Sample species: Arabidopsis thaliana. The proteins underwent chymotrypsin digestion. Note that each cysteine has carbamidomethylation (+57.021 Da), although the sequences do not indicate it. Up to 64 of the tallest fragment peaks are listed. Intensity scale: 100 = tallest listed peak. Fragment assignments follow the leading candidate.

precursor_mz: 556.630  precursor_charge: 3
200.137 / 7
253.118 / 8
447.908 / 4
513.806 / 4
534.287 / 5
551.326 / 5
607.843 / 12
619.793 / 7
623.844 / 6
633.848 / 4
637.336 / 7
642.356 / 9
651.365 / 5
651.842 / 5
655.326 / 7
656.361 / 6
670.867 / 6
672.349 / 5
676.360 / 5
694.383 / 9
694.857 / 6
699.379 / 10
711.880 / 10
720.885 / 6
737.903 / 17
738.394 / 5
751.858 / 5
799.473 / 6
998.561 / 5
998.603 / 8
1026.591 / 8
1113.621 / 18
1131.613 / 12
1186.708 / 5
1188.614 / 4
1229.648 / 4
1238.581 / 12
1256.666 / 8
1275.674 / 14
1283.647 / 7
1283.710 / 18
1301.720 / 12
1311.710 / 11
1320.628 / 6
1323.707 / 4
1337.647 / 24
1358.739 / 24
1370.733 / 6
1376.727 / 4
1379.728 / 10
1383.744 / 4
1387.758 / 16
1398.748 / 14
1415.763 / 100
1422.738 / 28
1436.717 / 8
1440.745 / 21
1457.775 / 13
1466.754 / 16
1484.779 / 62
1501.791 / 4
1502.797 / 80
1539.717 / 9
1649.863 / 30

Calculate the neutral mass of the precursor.
1666.868 Da, which is the difference m/z − 1.00728 multiplied by 3.

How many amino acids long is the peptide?
It has 17 residues.

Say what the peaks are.
y2 +SF = 253.118, y14 = 1383.744, y15 +G = 1440.745, y15^2+ = 720.885, b10 = 1026.591, b10^2+ = 513.806, b11 +S = 1113.621, b12^2+ +T = 607.843, b13 +S = 1301.720, b13^2+ = 651.365, b14 +G = 1358.739, b15 +G = 1415.763, b16 +S = 1502.797, y15-H2O = 1422.738, y15-H2O^2+ = 711.880, b13-H2O = 1283.710, b13-H2O^2+ = 642.356, b14-H2O^2+ = 670.867, b15-NH3 = 1398.748, b15-H2O^2+ = 699.379, b16-H2O = 1484.779, a2 = 200.137, a15 = 1387.758

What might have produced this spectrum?
NLGGSKRISISTSGGSF
Reliability: 99%

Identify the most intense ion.
m/z 1415.763, ion b15, the first 15 residues (NLGGSKRISISTSGG), charge 1+.

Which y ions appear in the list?
y2, y14 and y15.

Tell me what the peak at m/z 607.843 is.
For m/z 607.843, the assignment is b12^2+: the first 12 residues (NLGGSKRISIST), charge 2+.

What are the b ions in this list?
b10, b11, b12, b13, b14, b15 and b16.